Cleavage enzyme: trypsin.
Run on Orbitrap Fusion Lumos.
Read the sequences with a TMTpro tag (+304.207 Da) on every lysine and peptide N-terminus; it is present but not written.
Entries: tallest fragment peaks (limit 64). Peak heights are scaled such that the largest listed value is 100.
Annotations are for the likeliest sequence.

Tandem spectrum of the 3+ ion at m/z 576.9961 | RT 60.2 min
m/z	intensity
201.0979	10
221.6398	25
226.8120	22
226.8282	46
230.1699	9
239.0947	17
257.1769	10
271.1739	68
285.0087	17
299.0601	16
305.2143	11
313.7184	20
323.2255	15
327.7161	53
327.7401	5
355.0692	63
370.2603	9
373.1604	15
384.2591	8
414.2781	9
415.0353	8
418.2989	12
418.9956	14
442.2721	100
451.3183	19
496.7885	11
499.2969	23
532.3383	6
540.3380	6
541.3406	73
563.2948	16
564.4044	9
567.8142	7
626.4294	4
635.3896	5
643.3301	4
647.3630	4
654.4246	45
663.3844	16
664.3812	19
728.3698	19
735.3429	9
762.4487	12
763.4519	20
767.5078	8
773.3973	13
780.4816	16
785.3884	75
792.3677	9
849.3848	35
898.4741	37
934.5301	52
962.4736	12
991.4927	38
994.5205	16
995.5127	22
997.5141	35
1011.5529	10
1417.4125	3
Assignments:
563.2948  y5
735.3429  y7
792.3677  y8
849.3848  y9
962.4736  y10
442.2721  b1
221.6398  b1^2
541.3406  b2
271.1739  b2^2
654.4246  b3
327.7161  b3^2
767.5078  b4
384.2591  b4^2
499.2969  y5-CH4SO
728.3698  y8-CH4SO
785.3884  y9-CH4SO
898.4741  y10-CH4SO
1011.5529  y11-CH4SO
414.2781  a1
626.4294  a3
305.2143  whole tag
Interpretation: HVLIIGGGDGAM[Oxidation]LR 99%
PTMs: oxidation on M12
Calculated monoisotopic mass: 1727.9677 Da
Share of listed intensity explained: 50%
Cleavages seen: 8 of 13